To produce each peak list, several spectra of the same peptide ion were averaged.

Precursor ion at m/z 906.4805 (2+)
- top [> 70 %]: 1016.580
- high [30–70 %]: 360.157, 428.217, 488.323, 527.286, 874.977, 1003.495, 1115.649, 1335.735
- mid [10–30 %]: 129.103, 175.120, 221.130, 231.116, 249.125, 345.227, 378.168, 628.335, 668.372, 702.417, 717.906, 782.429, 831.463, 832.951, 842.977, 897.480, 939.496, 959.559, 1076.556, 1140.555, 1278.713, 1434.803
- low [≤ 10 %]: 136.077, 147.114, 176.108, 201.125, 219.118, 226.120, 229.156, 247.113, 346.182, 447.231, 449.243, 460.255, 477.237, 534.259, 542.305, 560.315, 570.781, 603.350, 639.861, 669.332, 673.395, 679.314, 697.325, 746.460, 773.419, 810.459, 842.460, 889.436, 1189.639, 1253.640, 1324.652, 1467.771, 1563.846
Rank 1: FTEVGYVGKEVDSIIR
Conf.: almost certain, 99%
Modified residues: none; Theoretical neutral mass: 1810.9465 Da; Intensity explained: 62%; From protein: ATP-dependent protease ATPase subunit HslU (hslU, P0A6H5); Protein positions: 86-101; Protein's organism: Escherichia coli; Stretches of unproven order: S13-I15
Peak labels:
ion	m/z
immonium Y	136.077
y1	175.120
int. SI	201.125
a2	221.130
b2-H2O	231.116
b2	249.125
b3-H2O	360.157
b3	378.168
a4	449.243
b4	477.237
y4	488.323
b5	534.259
y5	603.350
y11^2	639.861
y12^2	668.372
a6	669.332
b6-H2O	679.314
b6	697.325
y6	702.417
y13^2	717.906
y14-H2O^2	773.419
y14^2	782.429
y7	831.463
y15^2	832.951
p-H2O^2	897.480
y8	959.559
y9	1016.580
y10	1115.649
y11	1278.713
b12	1324.652
y12	1335.735
y13	1434.803
y14	1563.846

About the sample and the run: The analysed material came from Escherichia coli. Which fragmentation method? HCD.